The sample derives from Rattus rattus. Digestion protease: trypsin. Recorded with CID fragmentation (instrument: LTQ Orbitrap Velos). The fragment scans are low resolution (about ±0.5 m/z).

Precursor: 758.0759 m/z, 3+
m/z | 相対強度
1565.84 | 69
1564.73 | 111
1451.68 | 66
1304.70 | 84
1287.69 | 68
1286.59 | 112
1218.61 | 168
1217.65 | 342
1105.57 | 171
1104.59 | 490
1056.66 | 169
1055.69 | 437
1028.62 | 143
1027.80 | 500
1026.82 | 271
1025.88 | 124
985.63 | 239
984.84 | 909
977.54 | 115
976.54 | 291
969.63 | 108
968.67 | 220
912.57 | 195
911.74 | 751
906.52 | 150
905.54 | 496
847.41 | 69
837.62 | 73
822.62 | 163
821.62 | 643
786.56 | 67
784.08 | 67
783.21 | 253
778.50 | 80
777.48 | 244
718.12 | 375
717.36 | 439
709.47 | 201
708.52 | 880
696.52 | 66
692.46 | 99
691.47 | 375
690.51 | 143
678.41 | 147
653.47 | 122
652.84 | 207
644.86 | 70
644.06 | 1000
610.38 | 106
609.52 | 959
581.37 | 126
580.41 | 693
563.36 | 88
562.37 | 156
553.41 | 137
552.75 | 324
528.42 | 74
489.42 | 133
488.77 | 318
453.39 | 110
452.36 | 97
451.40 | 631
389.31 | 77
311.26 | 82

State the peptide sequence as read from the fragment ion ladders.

The precursor at m/z 758.0759 with charge 3+ has a neutral mass of 2271.206 Da.

From a start of water plus a proton (19.018), the y ions read from the C-terminal end:
y1 451.40: +432.38 = K(+304.21)
y2 580.41: +129.01 = E
y3 708.52: +128.11 = Q
y4 821.62: +113.10 = L/I
y5 968.67: +147.05 = F
y6 1055.69: +87.02 = S
Gap from the last y ion to MH+: 1216.52 = a gap, left open

Beginning at a proton (1.007), read the b ions from the N-terminus:
b ion 678.41: +677.40 = a gap, left open
b ion 777.48: +99.07 = V
b ion 905.54: +128.06 = Q
b ion 976.54: +71.00 = A
b ion 1104.59: +128.05 = Q
b ion 1217.65: +113.06 = L/I
b ion 1304.70: +87.05 = S
b ion 1451.68: +146.98 = F

So far the sequence reads <gap 677.40>VQAQLSFLQEK(+304.21), with masses in place of the unread parts. Mass does not tell L from I, so L stands for either.

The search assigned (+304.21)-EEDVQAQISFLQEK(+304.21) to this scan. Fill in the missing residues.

Gap 677.40 -> (+304.21)-EED (677.317)
The peptide's calculated mass is 2271.221 Da.

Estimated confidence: firm, 99%
Peaks accounted for:
ion	m/z
b9-18^2+	644.06
b8^2+	609.52
y3	708.52
b13^2+	911.74
y2	580.41
y4	821.62
y1	451.40
b5	905.54
b7	1104.59
b10-18^2+	717.36
y6	1055.69
y3-17	691.47
b8	1217.65
b7^2+	552.75
b6	976.54
b11^2+	783.21
b4	777.48
y5	968.67
b9^2+	652.84
y3 iso1	709.47
b7 iso1	1105.57
y6 iso1	1056.66
b8 iso1	1218.61
y4 iso1	822.62
y2-18	562.37
b5 iso1	906.52
b3	678.41
y3-18	690.51
y2 iso1	581.37
b6 iso1	977.54
b5^2+	453.39
y5 iso1	969.63
y3-17 iso1	692.46
y1 iso1	452.36
b9	1304.70
b4 iso1	778.50
b4^2+	389.31
y6^2+	528.42
b10	1451.68